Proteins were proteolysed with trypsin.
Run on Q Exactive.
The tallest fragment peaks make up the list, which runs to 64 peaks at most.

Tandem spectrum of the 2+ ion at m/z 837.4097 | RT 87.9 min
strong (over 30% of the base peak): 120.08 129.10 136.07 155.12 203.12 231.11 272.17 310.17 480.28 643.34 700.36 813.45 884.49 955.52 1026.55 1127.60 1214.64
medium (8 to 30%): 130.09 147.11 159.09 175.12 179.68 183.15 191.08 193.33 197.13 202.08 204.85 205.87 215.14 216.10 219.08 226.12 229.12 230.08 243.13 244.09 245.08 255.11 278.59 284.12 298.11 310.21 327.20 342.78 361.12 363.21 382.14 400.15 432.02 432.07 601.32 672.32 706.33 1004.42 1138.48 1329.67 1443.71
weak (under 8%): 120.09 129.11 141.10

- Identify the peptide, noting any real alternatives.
  VMNDSTAAALGYGIYK (99%)

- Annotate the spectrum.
  129.10 -> y1-H2O+, 130.09 -> y1-NH3+, 136.07 -> immonium Y, 147.11 -> y1+, 202.08 -> int ND-CO, 203.12 -> a2+, 230.08 -> int ND, 231.11 -> b2+, 310.17 -> y2+, 327.20 -> int AAAL, 361.12 -> int MND, 480.28 -> y4+, 643.34 -> y5+, 700.36 -> y6+, 813.45 -> y7+, 884.49 -> y8+, 955.52 -> y9+, 1026.55 -> y10+, 1127.60 -> y11+, 1214.64 -> y12+, 1329.67 -> y13+, 1443.71 -> y14+

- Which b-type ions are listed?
  b2.